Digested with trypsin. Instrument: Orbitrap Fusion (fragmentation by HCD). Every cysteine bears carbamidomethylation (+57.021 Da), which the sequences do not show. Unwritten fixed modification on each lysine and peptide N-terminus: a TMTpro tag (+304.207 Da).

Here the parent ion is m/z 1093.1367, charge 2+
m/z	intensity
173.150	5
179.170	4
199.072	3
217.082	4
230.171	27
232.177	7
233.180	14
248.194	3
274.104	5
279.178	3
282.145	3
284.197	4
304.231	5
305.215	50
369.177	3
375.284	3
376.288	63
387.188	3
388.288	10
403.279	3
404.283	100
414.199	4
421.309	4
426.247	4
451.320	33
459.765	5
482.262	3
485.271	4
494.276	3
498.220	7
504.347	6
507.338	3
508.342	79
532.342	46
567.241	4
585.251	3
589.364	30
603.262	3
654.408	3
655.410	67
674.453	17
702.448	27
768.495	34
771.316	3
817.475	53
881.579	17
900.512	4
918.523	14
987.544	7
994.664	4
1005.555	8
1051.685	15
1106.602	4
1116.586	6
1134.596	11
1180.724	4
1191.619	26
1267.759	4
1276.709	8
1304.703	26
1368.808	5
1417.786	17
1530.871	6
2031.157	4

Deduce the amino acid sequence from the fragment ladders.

In neutral form, the 2+ precursor at m/z 1093.1367 has a mass of 2184.259 Da.

Here is the y series, read from the C-terminus and starting from water plus a proton (19.018):
y1 451.320: +432.302 = K(+304.21)
y2 508.342: +57.022 = G
y3 655.410: +147.068 = F
y4 768.495: +113.085 = L/I
y5 881.579: +113.084 = L/I
y6 994.664: +113.085 = L/I
y7 1051.685: +57.021 = G
y8 1180.724: +129.039 = E
y9 1267.759: +87.035 = S
y10 1368.808: +101.049 = T
Last y ion to MH+: 816.46 = a gap (residues unknown)

With a proton (1.007) as the starting point, the b ladder from the N-terminus reads:
b1 404.283: +403.276 = V with the terminal +304.21
b2 532.342: +128.059 = Q
b3 589.364: +57.022 = G
b4 702.448: +113.084 = L/I
b5 817.475: +115.027 = D
b6 918.523: +101.048 = T
b7 1005.555: +87.032 = S
b8 1134.596: +129.041 = E
b9 1191.619: +57.023 = G
b10 1304.703: +113.084 = L/I
b11 1417.786: +113.083 = L/I
b12 1530.871: +113.085 = L/I
Gap from the last b ion to MH+ - H2O: 636.38 = a gap (residues unknown)

Spectrum assigned to VQGLDTSEGLLLFGK (calc. 2184.265 Da). Telling L from I takes more than these masses.

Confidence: almost certain, 99%
Ion assignments:
199.072	internal DT-H2O
217.082	internal DT
274.104	internal SEG
284.197	internal GLL
305.215	cleaved tag
376.288	a1
387.188	internal GLDT
404.283	b1
414.199	internal QGLD
451.320	y1
504.347	a2
508.342	y2
532.342	b2
589.364	b3
655.410	y3
674.453	a4
702.448	b4
768.495	y4
817.475	b5
881.579	y5
900.512	b6-H2O
918.523	b6
987.544	b7-H2O
994.664	y6
1005.555	b7
1051.685	y7
1106.602	a8
1116.586	b8-H2O
1134.596	b8
1180.724	y8
1191.619	b9
1267.759	y9
1276.709	a10
1304.703	b10
1368.808	y10
1417.786	b11
1530.871	b12